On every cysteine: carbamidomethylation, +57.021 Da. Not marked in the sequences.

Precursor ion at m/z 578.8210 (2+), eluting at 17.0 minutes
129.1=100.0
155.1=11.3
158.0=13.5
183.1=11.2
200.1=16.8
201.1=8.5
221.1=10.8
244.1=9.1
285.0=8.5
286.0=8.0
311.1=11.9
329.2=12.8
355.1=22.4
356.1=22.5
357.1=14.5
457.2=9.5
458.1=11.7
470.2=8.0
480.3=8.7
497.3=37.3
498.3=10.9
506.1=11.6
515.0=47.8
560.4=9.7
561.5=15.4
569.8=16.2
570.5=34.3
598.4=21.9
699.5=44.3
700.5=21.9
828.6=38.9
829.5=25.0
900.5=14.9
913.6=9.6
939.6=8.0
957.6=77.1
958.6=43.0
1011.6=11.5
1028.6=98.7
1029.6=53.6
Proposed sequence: KAEETTPRPK - high
PTMs: none; Molecular formula: C49H85N15O17; Precursor error: +2.3 ppm; Protein match: Multidrug resistance protein A (Tb08.26N11.730, Q581W6)
Matched peaks: 129.1 y1-18, 1028.6 y9, 957.6 y8, 1029.6 y9 M+1, 515.0 y9^2+, 699.5 y6, 958.6 y8 M+1, 828.6 y7, 497.3 y4, 829.5 y7 M+1, 598.4 y5, 700.5 y6 M+1, 200.1 b2, 569.8 prec-18^2+, 329.2 b3, 311.1 b3-18, 458.1 b4, 1011.6 y9-17, 183.1 b2-17, 498.3 y4 M+1, 913.6 b8, 244.1 y2, 480.3 y4-17, 939.6 y8-18

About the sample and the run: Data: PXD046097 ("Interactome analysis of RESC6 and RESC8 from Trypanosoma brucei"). Sample: Trypanosoma brucei. The sample: strain: procyclic form 29-13; material: mitochondrial extract; extract: streptavidin pulldown of biotinylated proteins; genotype: RESC8-TurboID, RESC14 RNAi. enzyme=trypsin. Fragmentation: HCD; instrument: Orbitrap Fusion Lumos. Fragment m/z values are accurate only to about 0.5.